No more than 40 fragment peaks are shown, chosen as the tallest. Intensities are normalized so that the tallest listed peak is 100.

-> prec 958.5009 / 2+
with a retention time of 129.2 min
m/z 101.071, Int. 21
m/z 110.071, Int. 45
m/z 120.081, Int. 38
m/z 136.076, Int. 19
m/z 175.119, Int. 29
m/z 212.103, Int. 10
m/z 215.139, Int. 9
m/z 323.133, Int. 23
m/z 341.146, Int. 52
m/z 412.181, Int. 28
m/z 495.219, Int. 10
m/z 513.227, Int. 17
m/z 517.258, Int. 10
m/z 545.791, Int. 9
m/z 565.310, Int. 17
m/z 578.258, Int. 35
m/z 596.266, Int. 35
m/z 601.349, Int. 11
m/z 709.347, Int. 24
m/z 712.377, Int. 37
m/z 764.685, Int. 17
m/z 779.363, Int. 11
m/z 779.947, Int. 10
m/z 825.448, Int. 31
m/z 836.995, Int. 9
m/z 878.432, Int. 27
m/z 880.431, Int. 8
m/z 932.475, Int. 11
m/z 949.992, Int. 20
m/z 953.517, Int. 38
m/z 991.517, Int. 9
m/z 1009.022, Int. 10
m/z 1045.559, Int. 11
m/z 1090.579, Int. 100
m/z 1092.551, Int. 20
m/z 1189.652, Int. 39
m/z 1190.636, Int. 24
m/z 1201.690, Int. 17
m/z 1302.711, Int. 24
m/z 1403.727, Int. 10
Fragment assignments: 175.119 y1, 565.310 y5, 712.377 y6, 825.448 y7, 953.517 y8, 1090.579 y9, 545.791 y9^2+, 1189.652 y10, 1302.711 y11, 341.146 b3, 412.181 b4, 513.227 b5, 323.133 b3-H2O, 495.219 b5-H2O, 596.266 b6-H2O, 709.347 b7-H2O, 949.992 prec-NH3^2+, 215.139 int TL, 101.071 imm. Q, 110.071 imm. H, 120.081 imm. F, 136.076 imm. Y
Plausible peptides:
  (pyro)-QTQATTLVHQIFGGYLR, almost certain
Modified residues: cyclisation to pyroglutamate on the N-terminus
Precursor mass error: -4.1 ppm
Share of listed intensity explained: 72%
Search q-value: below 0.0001
Protein: Ubiquitin carboxyl-terminal hydrolase 36 (Usp36, B1AQJ2)
Position in protein: 234-250
Order not shown by the fragments: Q1-Q3, G13-L16

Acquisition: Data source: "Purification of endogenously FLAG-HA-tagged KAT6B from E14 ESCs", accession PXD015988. Sample origin: Mus musculus. Conditions of this sample: strain: E14 embryonic stem cells; material: nuclear extract; genotype: endogenous N-terminal FLAG-HA-tagged Kat6b; treatment: FLAG affinity purification, bait KAT6B; extract: anti-FLAG pull-down eluate, in-gel trypsin digest. The digesting enzyme was trypsin. Instrument = Orbitrap Fusion Lumos; fragmentation = HCD.